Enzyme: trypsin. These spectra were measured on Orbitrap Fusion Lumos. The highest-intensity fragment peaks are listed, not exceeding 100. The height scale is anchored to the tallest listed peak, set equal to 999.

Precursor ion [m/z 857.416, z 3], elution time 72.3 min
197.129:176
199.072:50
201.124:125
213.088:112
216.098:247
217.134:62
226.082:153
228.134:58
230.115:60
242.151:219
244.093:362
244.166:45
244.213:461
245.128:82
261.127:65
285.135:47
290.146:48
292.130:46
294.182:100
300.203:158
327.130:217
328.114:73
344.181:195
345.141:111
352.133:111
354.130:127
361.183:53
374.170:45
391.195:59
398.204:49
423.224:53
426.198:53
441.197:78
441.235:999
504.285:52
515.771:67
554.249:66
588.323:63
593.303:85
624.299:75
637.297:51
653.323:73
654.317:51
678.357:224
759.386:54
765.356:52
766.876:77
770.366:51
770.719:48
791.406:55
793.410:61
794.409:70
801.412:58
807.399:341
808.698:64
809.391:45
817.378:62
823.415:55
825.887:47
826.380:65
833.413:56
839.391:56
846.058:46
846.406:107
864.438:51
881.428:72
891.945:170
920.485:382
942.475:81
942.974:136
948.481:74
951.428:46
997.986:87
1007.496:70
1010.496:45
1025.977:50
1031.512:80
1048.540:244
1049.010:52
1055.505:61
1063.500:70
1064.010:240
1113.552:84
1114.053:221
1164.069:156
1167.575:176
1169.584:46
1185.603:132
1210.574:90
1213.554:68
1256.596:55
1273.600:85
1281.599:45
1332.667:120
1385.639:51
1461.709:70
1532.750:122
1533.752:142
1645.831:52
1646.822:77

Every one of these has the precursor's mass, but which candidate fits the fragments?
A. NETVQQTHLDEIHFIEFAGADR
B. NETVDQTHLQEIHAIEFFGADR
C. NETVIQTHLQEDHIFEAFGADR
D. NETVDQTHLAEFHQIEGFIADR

D.

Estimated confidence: 0.99
Matched peaks: int TV at 201.12, a2 at 216.10, b2-H2O at 226.08, int QT at 230.12, int QI at 242.15, b2 at 244.09, int FH at 285.14, y2 at 290.15, b3-H2O at 327.13, b3-NH3 at 328.11, b3 at 345.14, y3 at 361.18, b4-H2O at 426.20, y9-H2O++ at 515.77, y10++ at 593.30, y6 at 678.36, y13++ at 766.88, y7 at 807.40, y14++ at 823.42, b14++ at 825.89, y15++ at 891.95, y8 at 920.49, y16++ at 942.48, y16++ isotope at 942.97, y17-NH3++ at 997.99, y9-NH3 at 1031.51, y9 at 1048.54, y18-NH3++ at 1055.51, y18++ at 1064.01, y19++ at 1113.55, y19++ isotope at 1114.05, y20++ at 1164.07, y10 at 1185.60, y11 at 1332.67, b12 at 1385.64, y12 at 1461.71, y13 at 1532.75, y13 isotope at 1533.75, y14 at 1645.83, y14 isotope at 1646.82